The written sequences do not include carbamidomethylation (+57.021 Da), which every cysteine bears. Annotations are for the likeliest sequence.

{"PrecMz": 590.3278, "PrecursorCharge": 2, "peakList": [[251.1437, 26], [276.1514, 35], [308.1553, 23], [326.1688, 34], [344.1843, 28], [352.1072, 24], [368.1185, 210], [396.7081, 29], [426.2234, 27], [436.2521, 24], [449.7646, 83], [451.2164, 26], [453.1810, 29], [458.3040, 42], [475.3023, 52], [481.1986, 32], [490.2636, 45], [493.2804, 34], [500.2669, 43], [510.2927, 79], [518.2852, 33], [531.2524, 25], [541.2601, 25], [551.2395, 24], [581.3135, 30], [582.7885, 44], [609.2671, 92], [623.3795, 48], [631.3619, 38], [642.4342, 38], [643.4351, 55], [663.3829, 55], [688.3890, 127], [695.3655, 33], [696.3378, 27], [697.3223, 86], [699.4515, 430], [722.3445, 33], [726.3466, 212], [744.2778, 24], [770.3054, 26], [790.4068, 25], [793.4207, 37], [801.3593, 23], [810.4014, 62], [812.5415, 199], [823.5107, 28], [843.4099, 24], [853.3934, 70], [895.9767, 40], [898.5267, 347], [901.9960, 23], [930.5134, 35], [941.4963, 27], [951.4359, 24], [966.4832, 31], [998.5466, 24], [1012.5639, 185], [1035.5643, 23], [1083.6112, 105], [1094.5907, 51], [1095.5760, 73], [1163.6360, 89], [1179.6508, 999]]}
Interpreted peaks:
458.3040: y4
642.4342: y6 +AL
699.4515: y7 +G
812.5415: y8 +I
475.3023: y9^2+ +H
368.1185: b3 +DDH
481.1986: b4 +I
609.2671: b6 +GA
722.3445: b7 +L
581.3135: prec-H2O^2+
1179.6508: prec
Possible identities: {"DDHIGALLAVR": "99%"}
Formula: C51H86N16O16
Monoisotopic mass: 1178.6408 Da
Precursor error: +0.2 ppm
Intensity explained: 43%
Cleavages seen: 6 of 10
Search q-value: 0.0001
Protein's organism: Homo sapiens
Order taken from the database: L8-R11

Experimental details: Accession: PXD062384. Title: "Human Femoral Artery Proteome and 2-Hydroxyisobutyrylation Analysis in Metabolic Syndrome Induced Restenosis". The specimen is from Homo sapiens. Protease used: trypsin. Instrument = timsTOF Pro. The peak lists were processed by MaxQuant, which moves fragments of known charge to their 1+ m/z.